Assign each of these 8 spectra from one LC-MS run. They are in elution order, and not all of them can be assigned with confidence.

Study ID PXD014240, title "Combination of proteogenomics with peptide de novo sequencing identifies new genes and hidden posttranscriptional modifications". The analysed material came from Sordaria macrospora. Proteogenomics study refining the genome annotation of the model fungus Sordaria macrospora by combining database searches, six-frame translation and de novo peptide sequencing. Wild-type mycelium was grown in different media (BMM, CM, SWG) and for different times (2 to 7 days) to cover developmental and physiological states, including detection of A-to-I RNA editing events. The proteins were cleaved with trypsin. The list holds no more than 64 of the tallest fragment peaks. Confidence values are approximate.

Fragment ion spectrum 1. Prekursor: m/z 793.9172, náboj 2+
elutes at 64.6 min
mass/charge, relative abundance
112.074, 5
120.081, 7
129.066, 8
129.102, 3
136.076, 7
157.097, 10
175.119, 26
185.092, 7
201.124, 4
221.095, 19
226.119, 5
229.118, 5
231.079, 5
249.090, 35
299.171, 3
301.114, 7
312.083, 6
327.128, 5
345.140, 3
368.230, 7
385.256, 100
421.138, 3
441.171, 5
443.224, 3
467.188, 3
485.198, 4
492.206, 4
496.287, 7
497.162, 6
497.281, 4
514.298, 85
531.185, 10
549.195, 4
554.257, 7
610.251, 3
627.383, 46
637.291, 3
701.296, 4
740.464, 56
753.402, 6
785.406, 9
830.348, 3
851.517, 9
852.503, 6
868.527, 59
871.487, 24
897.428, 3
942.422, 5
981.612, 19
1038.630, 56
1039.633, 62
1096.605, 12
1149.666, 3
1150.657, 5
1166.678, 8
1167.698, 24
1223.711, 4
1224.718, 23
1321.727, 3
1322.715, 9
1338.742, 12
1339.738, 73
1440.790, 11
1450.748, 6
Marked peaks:
y(1) +R: 175.119
y(3) +PL: 385.256
y(4) +E: 514.298
y(5) +I: 627.383
y(6) +L: 740.464
y(7) +Q: 868.527
y(8) +L: 981.612
y(9) +G: 1038.630
y(10) +Q: 1166.678
y(11) +G: 1223.711
y(12) +N[+0.9840]: 1338.742
b(2) +M[+15.9949]T: 249.090
b(4) +N[+0.9840]G: 421.138
b(5) +Q: 549.195
y(3)-NH3: 368.230
y(4)-H2O: 496.287
y(10)-NH3: 1149.666
b(2)-CH4SO: 185.092
b(2)-H2O: 231.079
b(5)-CH4SO: 485.198
b(5)-H2O: 531.185
b(7)-H2O: 701.296
a(2): 221.095
precursor-NH3++: 785.406
int. QGL: 299.171
int. N[+0.9840]GQ: 301.114
y(9) isotope: 1039.633
Ranking:
  M[+15.9949]TN[+0.9840]GQGLQLIEPLR (confidence 99%)
PTMs: oxidation on M1 and deamidation on N3 | Calculated monoisotopic mass: 1585.8134 Da | Intensity explained: 67%

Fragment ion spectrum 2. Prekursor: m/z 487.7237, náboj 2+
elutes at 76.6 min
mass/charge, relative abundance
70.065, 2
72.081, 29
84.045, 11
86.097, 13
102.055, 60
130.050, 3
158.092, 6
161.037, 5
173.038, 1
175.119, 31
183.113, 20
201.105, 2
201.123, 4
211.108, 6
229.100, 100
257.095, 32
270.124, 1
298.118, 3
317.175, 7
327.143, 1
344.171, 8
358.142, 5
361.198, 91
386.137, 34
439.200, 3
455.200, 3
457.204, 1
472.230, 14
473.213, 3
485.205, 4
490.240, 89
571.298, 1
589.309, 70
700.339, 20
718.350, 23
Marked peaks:
y(1) +R: 175.119
y(2) +W: 361.198
y(3) +E: 490.240
y(4) +V: 589.309
y(5) +E: 718.350
b(2) +C[+39.9949]L: 257.095
b(3) +E: 386.137
b(4) +V: 485.205
y(1)-NH3: 158.092
y(2)-NH3: 344.171
y(3)-H2O: 472.230
y(3)-NH3: 473.213
y(4)-H2O: 571.298
y(5)-H2O: 700.339
a(2): 229.100
a(3): 358.142
immonium V: 72.081
immonium E-H2O: 84.045
immonium L/I: 86.097
immonium E: 102.055
Ranking:
  C[+39.9949]LEVEWR (confidence 75%)

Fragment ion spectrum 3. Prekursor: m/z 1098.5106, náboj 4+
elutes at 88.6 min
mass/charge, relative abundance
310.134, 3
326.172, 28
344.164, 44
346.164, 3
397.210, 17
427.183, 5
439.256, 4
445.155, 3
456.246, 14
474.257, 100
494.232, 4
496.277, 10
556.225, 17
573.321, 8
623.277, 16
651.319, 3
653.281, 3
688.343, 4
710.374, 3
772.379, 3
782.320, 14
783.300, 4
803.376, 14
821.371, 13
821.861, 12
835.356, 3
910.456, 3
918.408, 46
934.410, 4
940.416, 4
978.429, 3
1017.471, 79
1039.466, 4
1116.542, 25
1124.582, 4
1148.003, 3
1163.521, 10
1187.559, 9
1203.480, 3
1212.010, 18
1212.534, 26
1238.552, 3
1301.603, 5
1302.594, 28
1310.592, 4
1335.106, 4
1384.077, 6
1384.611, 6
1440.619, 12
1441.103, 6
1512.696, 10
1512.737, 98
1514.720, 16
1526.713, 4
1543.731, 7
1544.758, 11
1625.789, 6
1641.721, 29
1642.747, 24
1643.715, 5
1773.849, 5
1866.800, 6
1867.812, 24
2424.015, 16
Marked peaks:
y(4): 474.257
y(5) +V: 573.321
y(6) +D: 688.343
y(7) +D: 803.376
y(8) +D: 918.408
y(9) +V: 1017.471
y(10) +V: 1116.542
y(11) +A: 1187.559
y(12) +D: 1302.594
y(14) +PL: 1512.737
b(4): 494.232
b(5) +E: 623.277
b(7) +PD: 835.356
b(12): 1512.696
b(13) +E: 1641.721
b(13)++: 821.371
b(15) +PE: 1867.812
b(15)++: 934.410
b(20)++: 1212.010
y(4)-H2O: 456.246
y(28)-NH3++: 1544.758
b(11)-H3PO4: 1301.603
b(11)-H3PO4++: 651.319
b(13)-H3PO4: 1543.731
b(13)-H3PO4++: 772.379
int. EPV: 326.172
int. PVM[+15.9949]: 344.164
int. EPEA: 427.183
int. LPLD: 439.256
int. VDDD: 445.155
int. PLDAV: 496.277
int. PEAEE: 556.225
Ranking:
  DLQHEPDRQS[+79.9663]ILEPEPEAEEPVM[+15.9949]LPLDAVVDDDVPTEK (confidence 85%)
PTMs: phosphorylation on S10 and oxidation on M23 | Calculated monoisotopic mass: 4390.0087 Da | Intensity explained: 74%

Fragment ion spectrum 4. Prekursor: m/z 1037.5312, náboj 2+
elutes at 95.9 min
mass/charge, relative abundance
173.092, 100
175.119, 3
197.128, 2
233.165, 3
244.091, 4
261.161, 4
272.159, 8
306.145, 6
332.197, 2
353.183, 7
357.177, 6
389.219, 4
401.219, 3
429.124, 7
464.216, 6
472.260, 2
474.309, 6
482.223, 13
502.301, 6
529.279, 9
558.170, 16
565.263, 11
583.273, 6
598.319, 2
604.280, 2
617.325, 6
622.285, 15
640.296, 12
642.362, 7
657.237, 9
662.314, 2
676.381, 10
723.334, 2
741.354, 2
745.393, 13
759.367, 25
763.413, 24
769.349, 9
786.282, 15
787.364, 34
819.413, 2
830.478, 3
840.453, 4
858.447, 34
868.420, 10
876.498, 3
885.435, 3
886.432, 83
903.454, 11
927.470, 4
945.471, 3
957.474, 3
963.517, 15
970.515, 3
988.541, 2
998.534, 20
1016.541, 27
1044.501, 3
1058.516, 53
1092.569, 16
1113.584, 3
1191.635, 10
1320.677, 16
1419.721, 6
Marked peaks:
y(2) +PG: 173.092
y(3) +V: 272.159
y(11): 1058.516
b(2) +FL: 261.161
b(3) +A: 332.197
b(4) +G: 389.219
b(5) +I: 502.301
b(6) +D: 617.325
b(7) +Q: 745.393
b(10) +ISA: 1016.541
b(11) +P: 1113.584
y(4)-H2O: 401.219
b(8)-H2O: 840.453
b(10)-H2O: 998.534
a(2): 233.165
a(5): 474.309
a(10): 988.541
int. TGF: 306.145
int. SAPP: 353.183
int. IDQ: 357.177
int. PPGTE: 482.223
int. PPGTET: 583.273
Ranking:
  FLAGIDQISAPPGTETGFVPG (confidence 99%)
PTMs: none | Calculated monoisotopic mass: 2073.0419 Da | Intensity explained: 40% | Termini: one end was not made by the enzyme

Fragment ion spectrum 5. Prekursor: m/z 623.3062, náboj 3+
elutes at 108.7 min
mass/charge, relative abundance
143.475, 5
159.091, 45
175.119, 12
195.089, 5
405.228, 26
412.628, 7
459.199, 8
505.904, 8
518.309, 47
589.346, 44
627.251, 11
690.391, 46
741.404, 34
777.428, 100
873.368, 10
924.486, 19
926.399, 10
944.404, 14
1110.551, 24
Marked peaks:
y(1) +R: 175.119
y(3) +VM: 405.228
y(4) +L: 518.309
y(5) +A: 589.346
y(6) +T: 690.391
y(7) +S: 777.428
y(8) +F: 924.486
y(10) +DA: 1110.551
b(9): 873.368
b(10) +A: 944.404
b(7)-H2O: 627.251
b(10)-H2O: 926.399
immonium W: 159.091
Ranking:
  N[+0.9840]GWGASAIDAFSTALVMR (confidence 90%)
PTMs: deamidation on N1 | Calculated monoisotopic mass: 1866.8934 Da | Intensity explained: 86%

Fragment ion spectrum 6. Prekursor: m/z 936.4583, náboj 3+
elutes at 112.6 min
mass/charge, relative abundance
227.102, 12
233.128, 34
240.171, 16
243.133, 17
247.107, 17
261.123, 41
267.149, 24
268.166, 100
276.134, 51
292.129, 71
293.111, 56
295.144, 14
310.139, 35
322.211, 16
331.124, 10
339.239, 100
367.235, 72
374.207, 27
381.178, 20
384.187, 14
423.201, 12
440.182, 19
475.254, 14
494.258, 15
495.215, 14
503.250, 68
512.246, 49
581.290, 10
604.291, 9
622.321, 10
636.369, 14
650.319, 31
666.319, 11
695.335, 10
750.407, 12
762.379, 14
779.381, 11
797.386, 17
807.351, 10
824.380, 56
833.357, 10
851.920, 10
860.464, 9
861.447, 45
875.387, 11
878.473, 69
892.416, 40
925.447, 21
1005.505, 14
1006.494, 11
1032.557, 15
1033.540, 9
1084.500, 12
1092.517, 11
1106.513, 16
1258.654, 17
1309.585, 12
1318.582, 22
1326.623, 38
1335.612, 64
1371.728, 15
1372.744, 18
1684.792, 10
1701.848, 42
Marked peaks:
y(2) +QY: 310.139
y(8): 1106.513
b(3) +GPL: 268.166
b(4) +V: 367.235
b(7) +PTA: 636.369
b(8) +N: 750.407
b(9) +Q: 878.473
b(11) +PG: 1032.557
b(13) +PE: 1258.654
b(14) +I: 1371.728
b(17) +SNE: 1701.848
y(2)-H2O: 292.129
y(2)-NH3: 293.111
y(3)-NH3: 440.182
b(9)-H2O: 860.464
b(9)-NH3: 861.447
b(17)-NH3: 1684.792
a(3): 240.171
a(4): 339.239
int. SNE: 331.124
int. PYL: 374.207
int. PGPE: 381.178
int. PTAN: 384.187
int. FFQ: 423.201
int. PGPEI: 494.258
int. EPYL: 503.250
int. PTANQ: 512.246
int. PGPEIS: 581.290
int. PYLEF: 650.319
int. PYLEFF: 797.386
Ranking:
  GPLVPTANQPGPEISNEPYLEFFQY (confidence 90%)
PTMs: none | Calculated monoisotopic mass: 2806.3490 Da | Intensity explained: 59% | Termini: one end was not made by the enzyme

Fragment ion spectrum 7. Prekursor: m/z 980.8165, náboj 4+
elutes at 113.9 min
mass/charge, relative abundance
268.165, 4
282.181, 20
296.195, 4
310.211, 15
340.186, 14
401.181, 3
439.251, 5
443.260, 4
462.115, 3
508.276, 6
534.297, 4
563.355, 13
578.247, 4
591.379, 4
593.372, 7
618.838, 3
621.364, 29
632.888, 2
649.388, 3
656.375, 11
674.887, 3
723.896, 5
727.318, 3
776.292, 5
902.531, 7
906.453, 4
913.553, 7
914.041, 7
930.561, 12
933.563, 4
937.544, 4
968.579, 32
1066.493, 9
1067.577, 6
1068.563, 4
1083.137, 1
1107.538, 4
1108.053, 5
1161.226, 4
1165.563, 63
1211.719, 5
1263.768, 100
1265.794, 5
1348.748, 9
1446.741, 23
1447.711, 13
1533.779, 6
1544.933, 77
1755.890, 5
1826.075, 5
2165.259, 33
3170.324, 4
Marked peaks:
y(9): 968.579
y(12) +PVV: 1263.768
y(15) +PAI: 1544.933
y(18)++ +PAL: 913.553
y(21) +PIE: 2165.259
y(21)++: 1083.137
b(7)++: 401.181
b(10) +PPA: 1066.493
b(11) +V: 1165.563
b(14) +PAL: 1446.741
b(11)-H3PO4: 1067.577
b(11)-H3PO4++: 534.297
b(14)-H3PO4: 1348.748
b(14)-H3PO4++: 674.887
int. PAV: 268.165
int. PAL: 282.181
int. PVV: 296.195
int. PIV: 310.211
int. PIE: 340.186
int. VPIE: 439.251
int. PIEPA: 508.276
int. PALPAI: 563.355
int. PIVPIE: 649.388
Ranking:
  KEAT[+79.9663]PPPPPAVPALPIVPIEPALPAIPVVPEVALKPSK (confidence 55%)

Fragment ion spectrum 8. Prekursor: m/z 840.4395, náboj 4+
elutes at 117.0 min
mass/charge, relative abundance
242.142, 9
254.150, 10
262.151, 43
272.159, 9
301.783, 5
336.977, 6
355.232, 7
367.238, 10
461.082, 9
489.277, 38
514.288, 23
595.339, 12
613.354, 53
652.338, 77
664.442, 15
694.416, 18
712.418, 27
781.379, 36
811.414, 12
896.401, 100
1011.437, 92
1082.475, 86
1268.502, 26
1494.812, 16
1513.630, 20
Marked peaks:
y(2) +SR: 262.151
y(4) +NI: 489.277
y(5) +Y: 652.338
y(6) +E: 781.379
y(7) +D: 896.401
y(8) +D: 1011.437
y(9) +A: 1082.475
b(3) +VAT: 272.159
b(5) +LE: 514.288
b(6) +V: 613.354
b(7) +V: 712.418
b(3)-H2O: 254.150
b(4)-H2O: 367.238
b(6)-H2O: 595.339
b(7)-H2O: 694.416
int. LLQ: 355.232
int. PVLLQL: 664.442
Ranking:
  VATLEVVPVLLQLLTKQDEDAADDEYNISR selected as M+1 (confidence 50%)
  VATLEVVPVLLQ[+0.9840]LLTKQDEDAADDEYNISR (confidence 20%)
  VATLEVVPVLLQLLTKQ[+0.9840]DEDAADDEYNISR (confidence 20%)
The 1 Da shift has two readings: isotope or deamidation.